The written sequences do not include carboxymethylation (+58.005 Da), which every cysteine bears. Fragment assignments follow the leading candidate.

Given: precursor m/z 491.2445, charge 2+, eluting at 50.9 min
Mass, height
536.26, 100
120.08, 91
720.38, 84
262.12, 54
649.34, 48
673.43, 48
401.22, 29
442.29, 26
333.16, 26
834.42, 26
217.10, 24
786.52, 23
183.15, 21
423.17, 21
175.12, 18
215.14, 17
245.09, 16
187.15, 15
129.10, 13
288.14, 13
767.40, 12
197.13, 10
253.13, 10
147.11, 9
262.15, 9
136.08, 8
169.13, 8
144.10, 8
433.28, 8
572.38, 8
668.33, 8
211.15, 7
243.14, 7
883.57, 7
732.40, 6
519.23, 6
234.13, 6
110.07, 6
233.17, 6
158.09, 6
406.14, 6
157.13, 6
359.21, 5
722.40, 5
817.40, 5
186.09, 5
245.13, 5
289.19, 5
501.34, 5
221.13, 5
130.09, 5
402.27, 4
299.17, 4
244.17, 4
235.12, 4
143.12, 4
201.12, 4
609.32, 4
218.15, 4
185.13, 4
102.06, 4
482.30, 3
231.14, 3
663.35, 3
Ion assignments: 175.12 is y(1) +R, 262.15 is y(2) +S, 423.17 is y(3) +C, 536.26 is y(4) +L, 649.34 is y(5) +I, 720.38 is y(6) +A, 834.42 is y(7) +N, 262.12 is b(2) +FN, 333.16 is b(3) +A, 158.09 is y(1)-NH3, 245.13 is y(2)-NH3, 406.14 is y(3)-NH3, 519.23 is y(4)-NH3, 817.40 is y(7)-NH3, 245.09 is b(2)-NH3, 234.13 is a(2), 157.13 is internal AI-CO, 185.13 is internal AI, 186.09 is internal NA, 299.17 is internal NAI, 120.08 is imm. F
Suggested sequence: FNAILCSR (almost certain)
Formula: C42H68N12O13S | Calculated monoisotopic mass: 980.4750 Da | Precursor error: -0.5 ppm | Protein match: Annexin A11 (Anxa11, P97384) | Protein positions: 377-384 | Residues the ladder does not order: none
Probable co-eluting peptide: VPITAVIAAK, 2+, precursor 491.82. Ions: 147.11 is y(1), 197.13 is b(2), 218.15 is y(2), 289.19 is y(3), 402.27 is y(4), 482.30 is b(5), 501.34 is y(5), 572.38 is y(6), 673.43 is y(7), 786.52 is y(8), 883.57 is y(9)

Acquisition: In terms of species, the sample is from Mus musculus. Protein digestion was performed with trypsin. Measured on Orbitrap Fusion.